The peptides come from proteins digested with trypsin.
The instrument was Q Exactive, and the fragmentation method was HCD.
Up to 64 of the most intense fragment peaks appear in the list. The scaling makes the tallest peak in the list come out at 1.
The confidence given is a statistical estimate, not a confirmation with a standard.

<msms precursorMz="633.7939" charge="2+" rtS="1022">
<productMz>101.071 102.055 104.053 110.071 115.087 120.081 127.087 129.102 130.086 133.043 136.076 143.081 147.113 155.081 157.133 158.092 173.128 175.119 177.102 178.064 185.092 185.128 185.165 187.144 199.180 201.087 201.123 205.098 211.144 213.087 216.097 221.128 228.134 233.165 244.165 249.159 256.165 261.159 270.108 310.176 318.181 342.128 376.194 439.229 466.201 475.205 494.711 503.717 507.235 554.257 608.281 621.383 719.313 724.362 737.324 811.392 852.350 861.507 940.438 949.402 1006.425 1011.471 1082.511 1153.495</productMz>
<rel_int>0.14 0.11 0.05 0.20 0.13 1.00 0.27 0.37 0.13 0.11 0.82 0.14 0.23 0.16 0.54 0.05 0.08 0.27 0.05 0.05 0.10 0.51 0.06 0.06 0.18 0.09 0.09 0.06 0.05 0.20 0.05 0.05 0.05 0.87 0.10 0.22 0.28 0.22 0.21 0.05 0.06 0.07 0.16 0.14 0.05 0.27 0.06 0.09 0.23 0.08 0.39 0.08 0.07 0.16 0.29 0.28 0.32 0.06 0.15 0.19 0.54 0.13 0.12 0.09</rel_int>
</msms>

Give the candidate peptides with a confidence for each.
  IFGPDETMSNR (confidence 99%)

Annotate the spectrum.
102.055 -> immonium E, 104.053 -> immonium M, 120.081 -> immonium F, 127.087 -> int. GP-28, 155.081 -> int. GP, 158.092 -> y1-17, 175.119 -> y1, 177.102 -> int. FG-28, 185.092 -> int. PD-28, 205.098 -> int. FG, 213.087 -> int. PD, 233.165 -> a2, 261.159 -> b2, 270.108 -> int. GPD, 318.181 -> b3, 342.128 -> int. PDE, 376.194 -> y3, 466.201 -> y8-18(2+), 475.205 -> y8(2+), 494.711 -> y9-18(2+), 503.717 -> y9(2+), 507.235 -> y4, 608.281 -> y5, 719.313 -> y6-18, 737.324 -> y6, 852.350 -> y7, 949.402 -> y8, 1006.425 -> y9, 1153.495 -> y10

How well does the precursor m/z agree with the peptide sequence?
The error is +1.7 ppm, given a calculated m/z of 633.7928.

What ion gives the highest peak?
The m/z 120.081 peak is immonium F, meaning the immonium ion of phenylalanine.

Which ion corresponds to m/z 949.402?
What appears at m/z 949.402 is y8, namely the last 8 residues (PDETMSNR), charge 1+.

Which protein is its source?
Probable phosphoketolase (xpkA, A0A173VDU8, Roseburia intestinalis), residues 421 to 431; it is shared, with other genes numbering 1.